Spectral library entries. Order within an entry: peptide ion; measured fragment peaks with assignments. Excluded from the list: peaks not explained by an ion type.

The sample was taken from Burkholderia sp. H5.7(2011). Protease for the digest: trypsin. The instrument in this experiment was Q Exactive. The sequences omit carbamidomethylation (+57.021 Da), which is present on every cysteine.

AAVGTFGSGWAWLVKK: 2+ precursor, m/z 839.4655
120.081 <72> immonium F
129.103 <100> y1-18
130.087 <10> y1-17
143.082 <36> b2
147.113 <36> y1
159.091 <15> immonium W
228.134 <10> internal-AVG
240.135 <13> internal-VGT-18
242.150 <27> b3
257.198 <10> y2-18
258.147 <12> internal-VGT
275.207 <44> y2
299.173 <11> b4
374.277 <33> y3
487.360 <39> y4
673.441 <29> y5
744.477 <13> y6
759.917 <12> y14-17^2+
830.952 <18> p-17^2+
987.573 <13> y8
1074.612 <15> y9
1131.630 <44> y10
1278.702 <31> y11
1419.740 <13> y13-17
Match probability: 0.99

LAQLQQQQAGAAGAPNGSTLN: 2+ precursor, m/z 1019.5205
187.144 <5> internal-TL-28
212.103 <10> internal-PN
215.139 <7> internal-TL
246.143 <8> y2
257.124 <5> internal-QQ
269.123 <15> internal-PNG
313.186 <19> b3
328.161 <4> internal-QQA
356.155 <10> internal-PNGS
370.207 <6> internal-QLQ
426.270 <7> b4
441.244 <5> internal-AQLQ
457.203 <5> internal-PNGST
554.328 <11> b5
570.290 <16> internal-PNGSTL
682.390 <11> b6
684.334 <10> y7-18
685.316 <22> y7-17
702.341 <100> y7
773.377 <11> y8
810.445 <10> b7
830.397 <12> y9
901.441 <7> y10
938.506 <13> b8
992.521 <7> b9-17
1009.539 <15> b9
1137.594 <12> b11
1208.633 <10> b12
1319.667 <8> b14-17
1336.693 <19> b14
Match probability: 0.99